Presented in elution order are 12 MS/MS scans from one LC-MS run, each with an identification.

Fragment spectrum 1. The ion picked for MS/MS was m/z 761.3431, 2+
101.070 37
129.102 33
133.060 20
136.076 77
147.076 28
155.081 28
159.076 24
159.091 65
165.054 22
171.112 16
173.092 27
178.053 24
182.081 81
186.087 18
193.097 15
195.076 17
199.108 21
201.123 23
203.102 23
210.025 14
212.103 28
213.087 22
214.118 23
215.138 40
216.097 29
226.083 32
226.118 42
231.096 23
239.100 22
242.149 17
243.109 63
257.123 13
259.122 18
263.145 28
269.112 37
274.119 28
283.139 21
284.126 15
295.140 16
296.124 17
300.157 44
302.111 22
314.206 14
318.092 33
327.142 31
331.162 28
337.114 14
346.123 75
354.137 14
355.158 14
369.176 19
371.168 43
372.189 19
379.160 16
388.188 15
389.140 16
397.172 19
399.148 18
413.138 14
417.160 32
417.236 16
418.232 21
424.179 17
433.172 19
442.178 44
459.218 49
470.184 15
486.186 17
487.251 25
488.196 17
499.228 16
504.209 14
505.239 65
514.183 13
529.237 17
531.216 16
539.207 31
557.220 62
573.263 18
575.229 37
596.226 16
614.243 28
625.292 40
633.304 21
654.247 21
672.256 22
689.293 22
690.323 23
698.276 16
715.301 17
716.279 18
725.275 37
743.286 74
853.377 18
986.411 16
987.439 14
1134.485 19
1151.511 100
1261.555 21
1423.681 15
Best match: NQQPSNYGPMKSGN
Estimated confidence: 0.90
Bond coverage: 6 of 13
Taxon: Mus musculus
Peak assignments:
101.07 → imm Q
133.06 → y1
136.08 → imm Y
226.08 → b2-NH3
243.11 → b2
354.14 → b3-NH3
371.17 → b3
388.19 → y4-NH3
633.30 → y6
690.32 → y7
853.38 → y8
1134.49 → y11-NH3
1151.51 → y11
1261.56 → y12-H2O

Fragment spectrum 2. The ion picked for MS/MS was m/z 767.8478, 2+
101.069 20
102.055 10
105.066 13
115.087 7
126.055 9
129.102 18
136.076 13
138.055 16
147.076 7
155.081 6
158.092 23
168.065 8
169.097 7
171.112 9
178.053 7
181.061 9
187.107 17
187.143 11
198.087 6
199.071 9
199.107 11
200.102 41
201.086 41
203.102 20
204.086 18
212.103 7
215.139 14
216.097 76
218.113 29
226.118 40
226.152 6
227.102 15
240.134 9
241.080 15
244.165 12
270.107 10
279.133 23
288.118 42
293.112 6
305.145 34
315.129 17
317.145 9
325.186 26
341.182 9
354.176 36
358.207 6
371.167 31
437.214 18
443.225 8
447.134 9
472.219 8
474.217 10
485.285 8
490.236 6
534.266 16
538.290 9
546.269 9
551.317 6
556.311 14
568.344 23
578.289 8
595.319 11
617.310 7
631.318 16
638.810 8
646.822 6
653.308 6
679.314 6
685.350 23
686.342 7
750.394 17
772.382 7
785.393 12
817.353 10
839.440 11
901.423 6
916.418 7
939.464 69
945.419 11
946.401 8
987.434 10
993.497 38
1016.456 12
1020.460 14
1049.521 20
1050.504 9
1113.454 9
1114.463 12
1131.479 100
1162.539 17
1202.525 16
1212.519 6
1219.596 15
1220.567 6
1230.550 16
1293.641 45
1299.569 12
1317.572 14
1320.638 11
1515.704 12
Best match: NAEKLESEDDVSQA
Estimated confidence: 0.99
Bond coverage: 10 of 13
Peak assignments:
101.07 → imm Q
102.06 → imm E
158.09 → a2
200.10 → y2-H2O
201.09 → y2-NH3
218.11 → y2
288.12 → y3-NH3
305.15 → y3
315.13 → b3
443.23 → b4
447.13 → int. SEDD
538.29 → b5-H2O
556.31 → b5
685.35 → b6
772.38 → b7
901.42 → b8
1016.46 → b9
1113.45 → b10-H2O
1114.46 → b10-NH3
1131.48 → b10
1212.52 → b11-H2O
1220.57 → y11
1230.55 → b11
1299.57 → b12-H2O
1317.57 → b12

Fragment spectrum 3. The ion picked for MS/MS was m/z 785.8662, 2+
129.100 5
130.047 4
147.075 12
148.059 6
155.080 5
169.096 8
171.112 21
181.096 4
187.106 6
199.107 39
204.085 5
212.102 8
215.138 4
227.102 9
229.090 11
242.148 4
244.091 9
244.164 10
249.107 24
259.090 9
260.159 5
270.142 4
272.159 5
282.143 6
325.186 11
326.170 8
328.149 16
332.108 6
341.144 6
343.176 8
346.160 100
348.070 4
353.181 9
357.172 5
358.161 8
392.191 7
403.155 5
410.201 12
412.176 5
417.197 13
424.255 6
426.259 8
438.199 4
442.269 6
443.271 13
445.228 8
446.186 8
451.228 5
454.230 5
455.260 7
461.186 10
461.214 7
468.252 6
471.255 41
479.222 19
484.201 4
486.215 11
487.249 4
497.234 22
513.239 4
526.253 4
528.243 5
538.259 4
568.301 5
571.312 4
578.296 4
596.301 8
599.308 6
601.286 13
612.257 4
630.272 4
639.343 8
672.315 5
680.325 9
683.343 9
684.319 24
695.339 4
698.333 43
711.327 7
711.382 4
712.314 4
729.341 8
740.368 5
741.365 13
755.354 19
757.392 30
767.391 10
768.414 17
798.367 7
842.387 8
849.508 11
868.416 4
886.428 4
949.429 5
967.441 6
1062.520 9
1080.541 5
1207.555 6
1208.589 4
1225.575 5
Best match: GLTDDQVSGPPSAPTE
Estimated confidence: 0.99
Bond coverage: 11 of 15
Taxon: Mus musculus
Peak assignments:
148.06 → y1
171.11 → b2
244.16 → a3
249.11 → y2
270.14 → int. APT
272.16 → b3
282.14 → int. PPS
328.15 → y3-H2O
332.11 → int. TDD
346.16 → y3
353.18 → int. PPSA
417.20 → y4
454.23 → int. PSAPT
484.20 → b5-H2O
486.22 → y5-H2O
601.29 → y6
612.26 → b6-H2O
630.27 → b6
680.33 → y7-H2O
698.33 → y7
711.33 → b7-H2O
712.31 → b7-NH3
729.34 → b7
755.35 → y8
798.37 → b8-H2O
842.39 → y9
1207.56 → b13-H2O
1225.58 → b13

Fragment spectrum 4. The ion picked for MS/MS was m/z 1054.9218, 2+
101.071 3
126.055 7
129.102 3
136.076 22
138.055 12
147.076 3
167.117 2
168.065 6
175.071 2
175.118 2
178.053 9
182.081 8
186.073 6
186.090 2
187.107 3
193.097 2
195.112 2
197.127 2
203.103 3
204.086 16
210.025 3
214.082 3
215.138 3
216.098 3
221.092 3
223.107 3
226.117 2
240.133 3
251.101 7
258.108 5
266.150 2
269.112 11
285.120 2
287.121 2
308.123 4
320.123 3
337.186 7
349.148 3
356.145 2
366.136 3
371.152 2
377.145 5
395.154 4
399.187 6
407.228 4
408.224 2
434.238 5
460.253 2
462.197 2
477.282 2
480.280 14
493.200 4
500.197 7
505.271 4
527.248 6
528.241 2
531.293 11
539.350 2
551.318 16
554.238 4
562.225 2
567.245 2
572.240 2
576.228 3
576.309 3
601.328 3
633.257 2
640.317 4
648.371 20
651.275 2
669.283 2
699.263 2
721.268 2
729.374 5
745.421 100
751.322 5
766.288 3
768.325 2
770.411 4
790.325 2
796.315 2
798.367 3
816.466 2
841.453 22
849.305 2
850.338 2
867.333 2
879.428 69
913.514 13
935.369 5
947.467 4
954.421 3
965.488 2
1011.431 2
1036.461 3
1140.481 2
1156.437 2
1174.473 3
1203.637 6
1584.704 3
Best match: SGYGQSADTSGYGQSSYGSSY
Estimated confidence: 0.90
Bond coverage: 10 of 20
Peak assignments:
101.07 → imm Q
136.08 → imm Y
182.08 → y1
251.10 → y2-H2O
269.11 → y2
308.12 → b3
356.15 → y3
395.15 → y4-H2O
493.20 → b5
562.23 → b6-H2O
576.23 → y5
633.26 → b7-H2O
651.28 → b7
766.29 → b8
867.33 → b9
935.37 → y9
1156.44 → b12-H2O
1174.47 → b12

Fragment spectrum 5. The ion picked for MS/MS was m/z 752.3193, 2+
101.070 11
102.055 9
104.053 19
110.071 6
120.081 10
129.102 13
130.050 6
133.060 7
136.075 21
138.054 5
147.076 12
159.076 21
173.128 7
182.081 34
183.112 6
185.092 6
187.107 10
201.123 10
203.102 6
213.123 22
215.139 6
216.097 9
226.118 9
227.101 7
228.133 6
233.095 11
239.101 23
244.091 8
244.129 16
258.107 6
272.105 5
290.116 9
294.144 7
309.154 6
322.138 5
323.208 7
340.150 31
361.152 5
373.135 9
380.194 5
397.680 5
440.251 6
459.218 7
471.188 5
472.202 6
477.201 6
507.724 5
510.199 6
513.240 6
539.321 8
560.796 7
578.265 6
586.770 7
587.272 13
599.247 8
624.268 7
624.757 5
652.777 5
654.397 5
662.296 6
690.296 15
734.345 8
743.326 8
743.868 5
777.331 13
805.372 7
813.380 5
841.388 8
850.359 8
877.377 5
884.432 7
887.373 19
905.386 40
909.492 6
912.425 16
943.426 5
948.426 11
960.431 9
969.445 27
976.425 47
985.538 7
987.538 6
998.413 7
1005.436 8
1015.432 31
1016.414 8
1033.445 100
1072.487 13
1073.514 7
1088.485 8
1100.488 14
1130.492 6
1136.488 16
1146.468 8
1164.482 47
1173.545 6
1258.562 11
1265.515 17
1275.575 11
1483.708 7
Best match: M[Oxidation]GSNRGASQAGMTGY
Estimated confidence: 0.99
Bond coverage: 8 of 14
Taxon: Mus musculus
Peak assignments:
101.07 → imm Q
104.05 → imm M
136.08 → imm Y
159.08 → int. AS
182.08 → y1
216.10 → int. SQ
233.10 → int. MT
239.10 → y2
272.11 → int. GMT-H2O
290.12 → int. GMT
322.14 → y3-H2O
340.15 → y3
361.15 → int. AGMT
471.19 → y4
510.20 → y5-H2O
599.25 → y6
624.27 → b13-H2O^2
624.76 → b13-NH3^2
652.78 → b14-H2O^2
690.30 → b7
777.33 → b8
841.39 → b9-CH4SO
887.37 → b9-H2O
905.39 → b9
912.43 → b10-CH4SO
948.43 → a10
969.45 → b11-CH4SO
976.43 → b10
1015.43 → b11-H2O
1016.41 → b11-NH3
1033.45 → b11
1100.49 → b12-CH4SO
1136.49 → a12
1146.47 → b12-H2O
1164.48 → b12
1258.56 → b14-CH4SO

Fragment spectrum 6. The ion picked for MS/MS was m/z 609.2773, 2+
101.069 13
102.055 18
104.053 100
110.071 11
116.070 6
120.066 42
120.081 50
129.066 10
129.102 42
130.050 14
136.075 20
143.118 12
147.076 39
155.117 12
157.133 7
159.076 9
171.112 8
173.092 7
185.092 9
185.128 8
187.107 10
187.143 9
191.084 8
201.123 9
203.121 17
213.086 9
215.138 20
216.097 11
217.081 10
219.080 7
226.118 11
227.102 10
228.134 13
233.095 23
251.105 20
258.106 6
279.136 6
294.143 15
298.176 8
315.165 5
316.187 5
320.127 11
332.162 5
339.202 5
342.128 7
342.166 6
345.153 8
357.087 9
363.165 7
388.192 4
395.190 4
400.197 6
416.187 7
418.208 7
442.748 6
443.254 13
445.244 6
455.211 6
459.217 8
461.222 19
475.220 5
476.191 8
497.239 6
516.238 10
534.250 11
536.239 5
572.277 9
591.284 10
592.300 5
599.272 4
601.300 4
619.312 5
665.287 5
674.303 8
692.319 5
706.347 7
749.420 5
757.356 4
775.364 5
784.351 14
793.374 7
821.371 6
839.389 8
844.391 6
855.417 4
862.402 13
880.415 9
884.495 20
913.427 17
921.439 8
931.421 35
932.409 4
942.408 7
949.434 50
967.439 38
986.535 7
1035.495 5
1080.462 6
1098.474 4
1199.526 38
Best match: AGFGTKGSSSSMT
Estimated confidence: 0.99
Bond coverage: 9 of 12
Taxon: Mus musculus
Peak assignments:
101.07 → a2
102.06 → y1-H2O
104.05 → imm M
120.07 → y1
120.08 → imm F
129.07 → b2
233.10 → y2-H2O
251.11 → y2
320.13 → y3-H2O
363.17 → int. GFGT
388.19 → b9-H2O^2
416.19 → b5-H2O
475.22 → b11-H2O^2
536.24 → y11-H2O^2
601.30 → b7-H2O
619.31 → b7
706.35 → b8
775.36 → b9-H2O
784.35 → y8
793.37 → b9
862.40 → b10-H2O
880.42 → b10
942.41 → y10
949.43 → b11-H2O
967.44 → b11
1080.46 → b12-H2O
1098.47 → b12

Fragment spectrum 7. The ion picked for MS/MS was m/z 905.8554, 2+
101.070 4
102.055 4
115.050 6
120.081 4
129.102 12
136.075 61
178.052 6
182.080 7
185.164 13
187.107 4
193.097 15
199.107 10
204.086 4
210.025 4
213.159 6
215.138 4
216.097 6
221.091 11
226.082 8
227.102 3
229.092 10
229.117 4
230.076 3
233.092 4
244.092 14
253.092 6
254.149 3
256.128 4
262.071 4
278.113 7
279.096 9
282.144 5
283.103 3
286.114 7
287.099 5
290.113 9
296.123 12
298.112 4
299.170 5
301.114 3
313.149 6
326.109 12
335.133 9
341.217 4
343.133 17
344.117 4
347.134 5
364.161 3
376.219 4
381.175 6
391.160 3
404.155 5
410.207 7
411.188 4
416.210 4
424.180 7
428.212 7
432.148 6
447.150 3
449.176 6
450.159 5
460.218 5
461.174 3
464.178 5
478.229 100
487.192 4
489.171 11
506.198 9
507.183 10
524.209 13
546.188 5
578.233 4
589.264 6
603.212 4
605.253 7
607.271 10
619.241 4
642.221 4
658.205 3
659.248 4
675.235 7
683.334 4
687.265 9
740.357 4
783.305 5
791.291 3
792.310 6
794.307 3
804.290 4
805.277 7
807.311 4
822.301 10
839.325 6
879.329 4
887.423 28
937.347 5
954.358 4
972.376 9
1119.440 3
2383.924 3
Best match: GYNEGGNFGGGNYGGGGNY
Estimated confidence: 0.99
Bond coverage: 9 of 18
Peak assignments:
102.06 → imm E
120.08 → imm F
136.08 → imm Y
182.08 → y1
193.10 → a2
221.09 → b2
226.08 → int. EGG-H2O
229.09 → int. GGN
244.09 → int. EGG
278.11 → y2-H2O
279.10 → y2-NH3
283.10 → int. NEG-H2O
286.11 → int. GGGN
296.12 → y2
301.11 → int. NEG
335.13 → b3
447.15 → b4-NH3
450.16 → y5-NH3
464.18 → b4
507.18 → y6-NH3
524.21 → y6
675.24 → b7-NH3
687.27 → y7
822.30 → b8-NH3
839.33 → b8
879.33 → b9-NH3
972.38 → y11
1119.44 → y12

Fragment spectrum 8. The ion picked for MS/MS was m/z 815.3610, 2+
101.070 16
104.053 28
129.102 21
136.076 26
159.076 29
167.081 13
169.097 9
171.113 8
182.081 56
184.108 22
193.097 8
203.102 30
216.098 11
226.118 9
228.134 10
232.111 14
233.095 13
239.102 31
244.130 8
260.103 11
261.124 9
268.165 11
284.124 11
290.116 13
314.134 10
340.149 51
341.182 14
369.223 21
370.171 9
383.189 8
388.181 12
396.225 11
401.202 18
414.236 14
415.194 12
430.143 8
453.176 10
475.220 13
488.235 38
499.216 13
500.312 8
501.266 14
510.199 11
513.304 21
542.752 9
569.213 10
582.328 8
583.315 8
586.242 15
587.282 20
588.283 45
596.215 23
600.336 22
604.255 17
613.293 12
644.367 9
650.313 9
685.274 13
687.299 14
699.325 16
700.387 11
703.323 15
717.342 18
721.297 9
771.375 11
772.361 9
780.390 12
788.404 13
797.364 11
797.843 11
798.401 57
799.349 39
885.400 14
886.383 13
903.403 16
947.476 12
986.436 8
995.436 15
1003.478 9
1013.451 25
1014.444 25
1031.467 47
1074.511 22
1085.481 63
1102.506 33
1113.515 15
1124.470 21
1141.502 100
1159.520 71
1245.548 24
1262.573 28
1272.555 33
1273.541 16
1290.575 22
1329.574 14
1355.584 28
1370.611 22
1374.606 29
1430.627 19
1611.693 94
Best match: QMGTNRGASQAGMTGY
Estimated confidence: 0.99
Bond coverage: 8 of 15
Taxon: Mus musculus
Peak assignments:
101.07 → a1
104.05 → imm M
136.08 → imm Y
159.08 → int. GT
182.08 → y1
216.10 → int. TN
232.11 → a2
233.10 → int. MT
239.10 → y2
260.10 → b2
290.12 → int. MGT
340.15 → y3
453.18 → y4-H2O
510.20 → y5-H2O
542.75 → b11-H2O^2
687.30 → b14-H2O^2
799.35 → b8-NH3
885.40 → b9-H2O
886.38 → b9-NH3
903.40 → b9
1003.48 → a10
1013.45 → b10-H2O
1014.44 → b10-NH3
1031.47 → b10
1074.51 → a11
1085.48 → b11-NH3
1102.51 → b11
1141.50 → b12-H2O
1159.52 → b12
1262.57 → a13
1272.56 → b13-H2O
1273.54 → b13-NH3
1290.58 → b13
1370.61 → y14
1430.63 → b15-H2O

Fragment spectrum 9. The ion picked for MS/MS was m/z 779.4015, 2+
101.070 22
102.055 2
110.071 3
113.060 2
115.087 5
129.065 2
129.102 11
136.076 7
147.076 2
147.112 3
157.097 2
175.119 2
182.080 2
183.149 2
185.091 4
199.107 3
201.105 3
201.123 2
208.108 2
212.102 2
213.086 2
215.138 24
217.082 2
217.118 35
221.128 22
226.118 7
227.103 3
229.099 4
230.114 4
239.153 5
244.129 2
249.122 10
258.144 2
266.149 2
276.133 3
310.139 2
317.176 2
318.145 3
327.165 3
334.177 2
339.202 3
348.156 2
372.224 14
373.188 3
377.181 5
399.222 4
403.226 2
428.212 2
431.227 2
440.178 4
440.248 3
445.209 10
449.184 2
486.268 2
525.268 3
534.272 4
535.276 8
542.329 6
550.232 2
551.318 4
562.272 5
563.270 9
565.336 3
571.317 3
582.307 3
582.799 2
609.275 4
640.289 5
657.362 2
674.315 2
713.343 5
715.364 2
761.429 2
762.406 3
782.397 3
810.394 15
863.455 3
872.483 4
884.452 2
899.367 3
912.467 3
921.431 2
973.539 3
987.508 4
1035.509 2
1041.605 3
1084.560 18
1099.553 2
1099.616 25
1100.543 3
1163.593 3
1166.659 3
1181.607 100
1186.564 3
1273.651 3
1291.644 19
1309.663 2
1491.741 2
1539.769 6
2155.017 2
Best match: TFQPPDSKDGLPQK
Estimated confidence: 0.99
Bond coverage: 9 of 13
Taxon: Mus musculus
Peak assignments:
101.07 → imm Q
129.10 → y1-H2O
147.11 → y1
221.13 → a2
249.12 → b2
258.14 → y2-NH3
310.14 → int. PPD
339.20 → int. LPQ
372.22 → y3
373.19 → int. FQP
377.18 → b3
428.21 → int. PDSK
525.27 → int. PPDSK
534.27 → y10-NH3^2
542.33 → y5
582.31 → y11-H2O^2
582.80 → y11-NH3^2
640.29 → int. PPDSKD
657.36 → y6
872.48 → y8
987.51 → y9
1084.56 → y10
1163.59 → y11-H2O
1181.61 → y11
1186.56 → b11
1309.66 → y12

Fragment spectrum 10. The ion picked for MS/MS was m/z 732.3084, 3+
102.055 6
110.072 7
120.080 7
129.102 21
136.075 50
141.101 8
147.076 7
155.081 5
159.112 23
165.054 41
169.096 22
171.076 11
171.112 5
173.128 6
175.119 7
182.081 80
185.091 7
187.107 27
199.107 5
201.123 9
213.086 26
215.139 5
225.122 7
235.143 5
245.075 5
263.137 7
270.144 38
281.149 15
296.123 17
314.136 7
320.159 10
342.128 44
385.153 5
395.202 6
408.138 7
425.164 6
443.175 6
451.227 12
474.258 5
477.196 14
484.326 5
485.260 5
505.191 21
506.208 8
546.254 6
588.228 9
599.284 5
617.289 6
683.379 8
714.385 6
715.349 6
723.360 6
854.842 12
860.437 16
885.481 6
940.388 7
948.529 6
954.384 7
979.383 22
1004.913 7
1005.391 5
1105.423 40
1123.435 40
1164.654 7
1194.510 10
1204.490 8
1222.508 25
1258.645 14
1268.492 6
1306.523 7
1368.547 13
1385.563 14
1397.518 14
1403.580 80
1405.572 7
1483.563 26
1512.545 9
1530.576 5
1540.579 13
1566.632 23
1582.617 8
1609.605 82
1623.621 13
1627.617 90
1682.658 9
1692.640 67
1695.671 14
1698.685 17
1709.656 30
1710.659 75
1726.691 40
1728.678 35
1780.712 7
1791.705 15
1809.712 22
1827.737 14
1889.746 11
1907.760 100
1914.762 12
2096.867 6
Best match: VSTPDEYPGGHDREDDGSVY
Estimated confidence: 0.99
Bond coverage: 10 of 19
Taxon: Mus musculus
Peak assignments:
102.06 → imm E
110.07 → imm H
136.08 → imm Y
159.11 → a2
169.10 → b2-H2O
182.08 → y1
187.11 → b2
263.14 → y2-H2O
270.14 → b3-H2O
281.15 → y2
296.12 → int. TPD-H2O
314.14 → int. TPD
342.13 → int. PDE
408.14 → int. DEY
443.18 → int. TPDE
505.19 → int. PDEY
588.23 → y10-NH3^2
940.39 → y8
954.38 → y17^2
1004.91 → y18^2
1306.52 → y12
1385.56 → y13-H2O
1403.58 → y13
1566.63 → y14
1695.67 → y15
1809.71 → b17-H2O
1827.74 → b17
1889.75 → y17-H2O
1907.76 → y17
1914.76 → b18

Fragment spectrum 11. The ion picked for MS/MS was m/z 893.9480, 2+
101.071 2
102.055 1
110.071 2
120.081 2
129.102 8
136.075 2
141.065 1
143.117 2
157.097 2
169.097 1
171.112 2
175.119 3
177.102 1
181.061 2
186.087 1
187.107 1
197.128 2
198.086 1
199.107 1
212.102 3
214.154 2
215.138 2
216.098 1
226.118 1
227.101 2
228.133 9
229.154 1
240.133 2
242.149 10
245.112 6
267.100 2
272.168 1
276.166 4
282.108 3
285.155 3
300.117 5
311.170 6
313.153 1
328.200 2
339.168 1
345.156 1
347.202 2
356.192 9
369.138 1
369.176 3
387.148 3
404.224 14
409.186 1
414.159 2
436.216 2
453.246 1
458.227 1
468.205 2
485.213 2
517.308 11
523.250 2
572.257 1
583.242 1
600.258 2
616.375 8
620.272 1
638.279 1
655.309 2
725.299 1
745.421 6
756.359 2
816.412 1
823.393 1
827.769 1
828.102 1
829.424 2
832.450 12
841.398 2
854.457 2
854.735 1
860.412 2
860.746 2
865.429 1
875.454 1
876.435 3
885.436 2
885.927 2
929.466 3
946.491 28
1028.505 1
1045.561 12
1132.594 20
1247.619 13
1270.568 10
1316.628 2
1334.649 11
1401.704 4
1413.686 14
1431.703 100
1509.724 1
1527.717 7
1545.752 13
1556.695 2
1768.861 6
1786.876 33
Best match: AGINPSDSVNSEVLGATR
Estimated confidence: 0.99
Bond coverage: 15 of 17
Taxon: Mus musculus
Peak assignments:
101.07 → a2
102.06 → imm E
143.12 → int. GI-CO
169.10 → int. SV-H2O
171.11 → int. GI
175.12 → y1
187.11 → int. SV
212.10 → int. NP
214.15 → a3
228.13 → int. IN
242.15 → b3
276.17 → y2
282.11 → int. PSD-H2O
285.16 → int. GIN
300.12 → int. PSD
328.20 → a4
339.17 → b4-NH3
347.20 → y3
356.19 → b4
387.15 → int. PSDS
404.22 → y4
414.16 → int. NPSD
436.22 → b5-NH3
453.25 → b5
517.31 → y5
523.25 → b6-NH3
600.26 → int. PSDSVN
616.38 → y6
638.28 → b7-NH3
655.31 → b7
745.42 → y7
823.39 → b9-H2O
832.45 → y8
841.40 → b9
885.44 → parent-NH3^2
929.47 → y9-NH3
946.49 → y9
1045.56 → y10
1132.59 → y11
1247.62 → y12
1334.65 → y13
1413.69 → y14-H2O
1431.70 → y14
1545.75 → y15

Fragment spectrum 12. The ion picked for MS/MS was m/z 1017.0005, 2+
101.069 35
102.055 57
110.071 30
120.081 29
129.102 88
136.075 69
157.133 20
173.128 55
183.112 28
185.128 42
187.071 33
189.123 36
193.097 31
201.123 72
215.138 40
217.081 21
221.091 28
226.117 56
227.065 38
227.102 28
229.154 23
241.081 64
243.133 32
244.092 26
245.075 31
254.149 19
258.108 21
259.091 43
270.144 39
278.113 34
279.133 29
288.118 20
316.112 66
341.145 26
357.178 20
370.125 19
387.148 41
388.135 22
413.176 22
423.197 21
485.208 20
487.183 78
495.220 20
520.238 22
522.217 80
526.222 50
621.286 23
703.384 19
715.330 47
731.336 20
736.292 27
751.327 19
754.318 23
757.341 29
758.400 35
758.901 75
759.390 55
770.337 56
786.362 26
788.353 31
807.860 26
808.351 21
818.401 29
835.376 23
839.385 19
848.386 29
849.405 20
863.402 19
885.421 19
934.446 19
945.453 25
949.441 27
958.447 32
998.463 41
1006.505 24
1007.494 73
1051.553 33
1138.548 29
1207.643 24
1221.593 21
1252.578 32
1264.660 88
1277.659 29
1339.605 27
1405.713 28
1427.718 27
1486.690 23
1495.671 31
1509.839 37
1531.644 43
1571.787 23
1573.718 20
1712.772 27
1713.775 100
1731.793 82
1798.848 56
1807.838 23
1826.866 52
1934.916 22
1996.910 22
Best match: VTSSSGSYGGVRGGSFSGTLAV
Estimated confidence: 0.99
Bond coverage: 14 of 21
Taxon: Mus musculus
Peak assignments:
120.08 → imm F
136.08 → imm Y
173.13 → a2
183.11 → b2-H2O
189.12 → y2
201.12 → b2
270.14 → b3-H2O
278.11 → int. YGG
357.18 → b4-H2O
751.33 → b8-H2O
808.35 → b9-H2O
949.44 → b21-H2O^2
958.45 → b21^2
1051.55 → y11
1138.55 → b12
1207.64 → y13
1252.58 → b14
1264.66 → y14
1339.61 → b15
1427.72 → y15
1486.69 → b16
1571.79 → y17
1573.72 → b17
1713.78 → b19-H2O
1731.79 → b19
1826.87 → b20-H2O

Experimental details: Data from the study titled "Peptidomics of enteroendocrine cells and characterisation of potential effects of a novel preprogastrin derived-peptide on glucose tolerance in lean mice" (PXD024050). The sample under study is from Mus musculus. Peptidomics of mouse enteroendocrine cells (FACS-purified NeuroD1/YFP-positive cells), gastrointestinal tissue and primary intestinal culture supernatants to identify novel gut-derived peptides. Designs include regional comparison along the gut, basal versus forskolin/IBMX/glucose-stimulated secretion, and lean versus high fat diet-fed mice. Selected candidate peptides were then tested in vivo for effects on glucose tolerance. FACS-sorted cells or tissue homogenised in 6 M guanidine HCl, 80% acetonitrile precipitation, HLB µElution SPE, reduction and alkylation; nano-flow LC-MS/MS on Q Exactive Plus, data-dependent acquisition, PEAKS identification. Prep note: protease digestion skipped.